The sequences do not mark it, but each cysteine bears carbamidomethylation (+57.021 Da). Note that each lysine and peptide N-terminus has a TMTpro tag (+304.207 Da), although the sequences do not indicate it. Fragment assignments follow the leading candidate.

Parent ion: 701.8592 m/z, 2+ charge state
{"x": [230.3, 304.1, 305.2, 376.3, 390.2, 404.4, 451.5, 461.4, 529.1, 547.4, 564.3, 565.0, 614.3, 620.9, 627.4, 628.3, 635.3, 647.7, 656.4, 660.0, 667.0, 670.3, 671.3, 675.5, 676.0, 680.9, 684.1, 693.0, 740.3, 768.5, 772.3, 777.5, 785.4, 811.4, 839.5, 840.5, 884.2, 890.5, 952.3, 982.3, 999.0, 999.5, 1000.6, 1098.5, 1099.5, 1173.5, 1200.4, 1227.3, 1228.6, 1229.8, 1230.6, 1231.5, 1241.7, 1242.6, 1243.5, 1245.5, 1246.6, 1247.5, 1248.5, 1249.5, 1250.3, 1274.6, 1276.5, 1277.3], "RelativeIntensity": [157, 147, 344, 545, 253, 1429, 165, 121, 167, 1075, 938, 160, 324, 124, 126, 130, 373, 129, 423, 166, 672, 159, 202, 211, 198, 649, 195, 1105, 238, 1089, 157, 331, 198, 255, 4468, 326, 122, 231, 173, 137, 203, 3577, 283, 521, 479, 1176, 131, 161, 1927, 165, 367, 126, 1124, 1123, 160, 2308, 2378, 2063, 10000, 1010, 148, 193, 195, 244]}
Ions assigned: y5 635.3, y7 839.5, y8 999.5, b1 404.4, b4 768.5, b8 1228.6, a1 376.3, a5 811.4, y4 or b2 564.3, precursor-H2O^2 693.0, y7+i 840.5, y8+i 1000.6
Peptide: VCGFAPYER
Assignment confidence: 95%
Not ruled out: none close
PTMs: only the fixed ones
Formula: C57[13C]7H96N14[15N]2O17S
Calculated mass: 1401.7036 Da
Precursor error: +0.2 ppm
Intensity explained: 34%
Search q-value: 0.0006
Protein: Large ribosomal subunit protein eL36 (Rpl36, P47964)
Neutral mass: 1401.704 Da
Termini: one end was not made by the enzyme
Order taken from the database: G3-F4, A5-E8

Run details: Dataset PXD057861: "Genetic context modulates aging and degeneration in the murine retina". organism=Mus musculus. Sample details: material: retina; mixed conditions: nine mouse strains at 4, 12 and 18 months, both sexes, plus pooled carrier channel. For digestion, trypsin was used. Data were collected with CID fragmentation on Orbitrap Eclipse. MS2 resolution: low (0.5 m/z tolerance).